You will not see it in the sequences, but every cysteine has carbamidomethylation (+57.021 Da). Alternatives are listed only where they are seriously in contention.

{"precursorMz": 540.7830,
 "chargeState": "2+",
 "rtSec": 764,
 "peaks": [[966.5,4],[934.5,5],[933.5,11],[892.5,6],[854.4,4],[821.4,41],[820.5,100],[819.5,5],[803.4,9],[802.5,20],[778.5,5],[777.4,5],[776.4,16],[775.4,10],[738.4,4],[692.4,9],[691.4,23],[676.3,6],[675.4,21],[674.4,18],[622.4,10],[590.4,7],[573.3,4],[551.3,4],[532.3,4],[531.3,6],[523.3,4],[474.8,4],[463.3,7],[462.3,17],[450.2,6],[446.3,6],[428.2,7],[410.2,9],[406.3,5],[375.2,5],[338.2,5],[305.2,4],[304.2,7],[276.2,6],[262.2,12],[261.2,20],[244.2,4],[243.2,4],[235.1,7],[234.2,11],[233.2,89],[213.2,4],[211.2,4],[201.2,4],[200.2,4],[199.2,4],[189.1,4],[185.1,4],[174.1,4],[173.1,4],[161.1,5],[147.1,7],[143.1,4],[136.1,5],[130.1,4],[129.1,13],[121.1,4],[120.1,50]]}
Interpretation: FIETQSLDK [99%]
Mods: none | Elemental formula: C48H77N11O17 | Error: +1.4 ppm | Backbone bonds with an ion: 8 of 8 | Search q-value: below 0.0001 | Observed mass: 1079.551 Da | Order not shown by the fragments: none
Assignments: 820.5 = y7, 233.2 = a2, 821.4 = y7 13C, 691.4 = y6, 802.5 = b7-NH3 or y7-H2O, 261.2 = b2, 674.4 = y6-NH3, 462.3 = y4, 129.1 = y1-H2O, 262.2 = y2, 933.5 = y8, 692.4 = y6 13C, 147.1 = y1, 590.4 = y5, 375.2 = y3, 934.5 = b8, 819.5 = b7, 573.3 = y5-NH3, 243.2 = b2-H2O

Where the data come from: Sample origin: Nitrosopumilus maritimus SCM1. The sample: strain: SCM1; material: whole cells; medium: trace metal clean medium with 1 mM ammonia. Digestion was done with trypsin. Measurements were performed with Orbitrap Fusion as the instrument. Low-resolution MS/MS; allow 0.5 m/z on fragment masses.